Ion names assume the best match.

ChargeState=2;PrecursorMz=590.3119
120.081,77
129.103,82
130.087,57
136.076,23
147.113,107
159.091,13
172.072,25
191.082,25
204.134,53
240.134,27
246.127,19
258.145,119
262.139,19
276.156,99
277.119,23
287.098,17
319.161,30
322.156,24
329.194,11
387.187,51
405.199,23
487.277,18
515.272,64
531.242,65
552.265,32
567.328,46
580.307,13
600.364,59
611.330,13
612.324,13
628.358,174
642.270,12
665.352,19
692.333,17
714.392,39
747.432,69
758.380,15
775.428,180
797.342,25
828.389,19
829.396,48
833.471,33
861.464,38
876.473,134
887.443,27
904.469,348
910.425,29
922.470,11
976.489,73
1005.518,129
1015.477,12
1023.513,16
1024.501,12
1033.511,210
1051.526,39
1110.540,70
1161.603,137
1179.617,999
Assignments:
147.11: y1 +K
276.16: y2 +E
405.20: y3 +E
552.27: y4 +F
665.35: y5 +L
922.47: y7 +AW
1023.51: y8 +T
329.19: b3 +RTA
515.27: b4 +W
628.36: b5 +L
775.43: b6 +F
904.47: b7 +E
1033.51: b8 +E
129.10: y1-H2O
130.09: y1-NH3
258.15: y2-H2O
387.19: y3-H2O
611.33: b5-NH3
887.44: b7-NH3
487.28: a4
600.36: a5
747.43: a6
876.47: a7
1005.52: a8
1179.62: p
277.12: FE internal
120.08: immonium F
159.09: immonium W
Match: RTAWLFEEK
Probability correct: 99%
Modified residues: none
Elemental formula: C55H82N14O15
Calculated mass: 1178.6084 Da
Precursor error: +0.7 ppm
Cleavages seen: 8 of 8

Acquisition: Species in the dataset: Spodoptera frugiperda and Trichoplusia ni. The sample: strain: High Five; material: cells; extract: tryptic peptides, high pH reversed-phase prefractionated; method: MaxQuant Andromeda peak list, HCD FTMS. Proteins were proteolysed with trypsin. These are deconvoluted peaks, so an ion of higher charge, the precursor included, can appear at its 1+ m/z.